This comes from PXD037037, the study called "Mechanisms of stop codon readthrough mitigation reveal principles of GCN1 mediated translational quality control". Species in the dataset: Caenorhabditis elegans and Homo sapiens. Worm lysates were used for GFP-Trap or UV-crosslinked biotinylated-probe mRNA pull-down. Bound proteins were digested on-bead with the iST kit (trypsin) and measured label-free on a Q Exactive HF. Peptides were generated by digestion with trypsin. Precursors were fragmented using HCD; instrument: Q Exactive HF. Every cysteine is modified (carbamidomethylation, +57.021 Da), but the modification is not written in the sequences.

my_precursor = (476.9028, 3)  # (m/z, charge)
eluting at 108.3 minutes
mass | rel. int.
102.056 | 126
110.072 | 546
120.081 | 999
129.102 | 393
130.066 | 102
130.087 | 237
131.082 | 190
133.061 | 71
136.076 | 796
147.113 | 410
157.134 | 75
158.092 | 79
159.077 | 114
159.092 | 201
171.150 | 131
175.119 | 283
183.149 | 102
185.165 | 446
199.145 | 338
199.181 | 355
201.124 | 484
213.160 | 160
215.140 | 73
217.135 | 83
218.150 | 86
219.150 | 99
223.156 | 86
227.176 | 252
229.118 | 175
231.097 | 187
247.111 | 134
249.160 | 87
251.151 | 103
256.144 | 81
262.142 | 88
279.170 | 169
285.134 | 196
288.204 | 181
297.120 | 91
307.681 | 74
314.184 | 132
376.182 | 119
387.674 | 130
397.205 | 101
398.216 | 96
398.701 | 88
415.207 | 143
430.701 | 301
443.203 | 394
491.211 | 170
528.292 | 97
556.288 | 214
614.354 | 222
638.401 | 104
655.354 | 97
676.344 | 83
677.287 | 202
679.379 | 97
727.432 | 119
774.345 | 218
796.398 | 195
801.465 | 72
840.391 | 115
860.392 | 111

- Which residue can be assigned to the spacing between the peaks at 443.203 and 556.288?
  The gap is 113.085, which matches leucine or isoleucine (L/I), residue mass 113.084.

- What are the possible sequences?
  SAFHIVPWDNDK
Confidence in the match: 0.99
Could also be: none

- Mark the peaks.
  110.072 is immonium H, 120.081 is immonium F, 129.102 is y1-H2O, 130.087 is y1-NH3, 131.082 is a2, 147.113 is y1, 159.077 is b2, 159.092 is immonium W, 262.142 is y2, 376.182 is y3, 387.674 is y6^2, 398.216 is int FHI, 415.207 is a4, 443.203 is b4, 491.211 is y4, 528.292 is a5, 556.288 is b5, 655.354 is b6, 677.287 is y5, 774.345 is y6

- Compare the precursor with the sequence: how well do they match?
  Theory gives m/z 476.9017; the error is then +2.2 ppm.

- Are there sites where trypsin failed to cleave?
  It has none.

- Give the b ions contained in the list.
  b2, b4, b5 and b6.

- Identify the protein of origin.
  VWFA domain-containing protein (vwa-8, Q19346, Caenorhabditis elegans), residues 1381 to 1392.